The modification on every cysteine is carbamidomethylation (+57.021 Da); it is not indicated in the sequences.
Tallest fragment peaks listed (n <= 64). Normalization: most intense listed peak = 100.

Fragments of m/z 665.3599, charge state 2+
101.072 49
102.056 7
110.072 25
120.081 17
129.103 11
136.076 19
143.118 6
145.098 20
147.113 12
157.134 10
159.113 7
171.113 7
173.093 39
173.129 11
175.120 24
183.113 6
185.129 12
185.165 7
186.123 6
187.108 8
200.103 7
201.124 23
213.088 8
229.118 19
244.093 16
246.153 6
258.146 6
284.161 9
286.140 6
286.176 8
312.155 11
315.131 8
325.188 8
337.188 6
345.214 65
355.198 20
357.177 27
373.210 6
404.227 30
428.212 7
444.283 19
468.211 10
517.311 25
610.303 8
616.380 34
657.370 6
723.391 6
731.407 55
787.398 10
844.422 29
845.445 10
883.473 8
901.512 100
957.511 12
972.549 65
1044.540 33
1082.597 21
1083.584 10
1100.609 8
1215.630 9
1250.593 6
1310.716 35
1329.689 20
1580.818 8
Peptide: TAISLGMPDVPTK (confidence 98%)
PTMs: none | Chemical formula: C58H100N14O19S | Mass error: +3.2 ppm | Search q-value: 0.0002 | Protein match: 4-hydroxy-3-methylbut-2-en-1-yl diphosphate synthase (flavodoxin) (ispG2, A0ABY3YYD4) | Order not shown by the fragments: T1-A2, M7-D9, P11-T12
Peak identities: 129.10 (y1-18) | 145.10 (a2) | 147.11 (y1) | 173.09 (b2) | 258.15 (internal SLG) | 286.18 (b3) | 312.16 (internal PDV) | 345.21 (y3) | 355.20 (b4-18) | 373.21 (b4) | 444.28 (y4) | 787.40 (y7) | 844.42 (y8) | 957.51 (y9) | 1044.54 (y10)
Likely co-fragmented peptide: LDQAGLDVLGTAR/2 at m/z 664.86, with 175.12 (y1) | 229.12 (b2) | 357.18 (b3) | 404.23 (y4) | 428.21 (b4) | 517.31 (y5) | 616.38 (y6) | 731.41 (y7) | 901.51 (y9) | 972.55 (y10) | 1100.61 (y11) | 1215.63 (y12)

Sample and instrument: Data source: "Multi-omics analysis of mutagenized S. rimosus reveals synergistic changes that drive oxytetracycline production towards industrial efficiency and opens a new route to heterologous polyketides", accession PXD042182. The sample was sourced from Streptomyces rimosus subsp. rimosus. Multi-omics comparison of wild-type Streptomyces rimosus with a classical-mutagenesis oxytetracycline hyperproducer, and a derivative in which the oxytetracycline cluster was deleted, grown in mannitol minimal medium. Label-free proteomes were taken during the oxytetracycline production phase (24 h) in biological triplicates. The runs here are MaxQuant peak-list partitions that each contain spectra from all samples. Sample conditions: material: cells. enzyme=trypsin. Instrument for these spectra: Q Exactive HF. Fragment m/z values are singly charged equivalents where a charge could be assigned, and as recorded otherwise.